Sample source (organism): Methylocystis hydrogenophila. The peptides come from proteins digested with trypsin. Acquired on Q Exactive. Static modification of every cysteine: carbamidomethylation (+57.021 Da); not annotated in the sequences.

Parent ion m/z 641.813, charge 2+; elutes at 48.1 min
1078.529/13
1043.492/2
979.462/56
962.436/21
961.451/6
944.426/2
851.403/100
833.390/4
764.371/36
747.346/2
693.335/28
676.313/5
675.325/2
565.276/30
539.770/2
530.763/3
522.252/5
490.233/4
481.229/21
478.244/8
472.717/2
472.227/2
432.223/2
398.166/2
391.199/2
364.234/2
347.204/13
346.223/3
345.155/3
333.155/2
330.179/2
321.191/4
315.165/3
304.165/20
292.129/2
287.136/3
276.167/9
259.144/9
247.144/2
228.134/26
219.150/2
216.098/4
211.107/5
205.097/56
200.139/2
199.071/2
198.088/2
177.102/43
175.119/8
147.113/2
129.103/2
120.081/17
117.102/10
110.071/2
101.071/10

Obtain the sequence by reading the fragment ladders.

The precursor ion at m/z 641.813 carries charge 2+, so its neutral mass is 1281.611 Da.

For the y series, read from the C-terminus and start from water plus a proton (19.018):
y1 175.119: +156.101 = R
y2 276.167: +101.048 = T
y3 347.204: +71.037 = A
y4 478.244: +131.040 = M
y5 565.276: +87.032 = S
y6 693.335: +128.059 = Q
y7 764.371: +71.036 = A
y8 851.403: +87.032 = S
y9 979.462: +128.059 = Q
y10 1078.529: +99.067 = V
From the last y ion up to MH+: 204.09 = a gap that fits F + G (order open)

b series, N-terminal end first, starting from the mass of a proton (1.007):
b2 205.097: +204.090 = a gap that fits F + G (order open)
b3 304.165: +99.068 = V
b4 432.223: +128.058 = Q

Result: {204.090}VQSAQSMATR, incomplete where a mass is shown.

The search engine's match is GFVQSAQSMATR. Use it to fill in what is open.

GF accounts for the 204.090 gap (calc. 204.090).
Calculated mass 1281.614 Da; observed 1281.611 Da.

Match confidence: very high
Peak assignments: y1 (175.119), y2 (276.167), y3 (347.204), y4 (478.244), y5 (565.276), y6 (693.335), y7 (764.371), y8 (851.403), y9 (979.462), y9²⁺ (490.233), y10 (1078.529), y10²⁺ (539.770), b2 (205.097), b3 (304.165), b4 (432.223), y3-NH3 (330.179), y6-H2O (675.325), y6-NH3 (676.313), y7-NH3 (747.346), y8-H2O (833.390), y9-H2O (961.451), y9-NH3 (962.436), y9-H2O²⁺ (481.229), y10-H2O²⁺ (530.763), a2 (177.102), internal QS-H2O (198.088), internal VQ-CO (200.139), internal QS (216.098), internal FV-CO (219.150), internal VQ (228.134), internal FV (247.144), internal QSA (287.136), internal VQS (315.165), immonium Q (101.071), immonium F (120.081)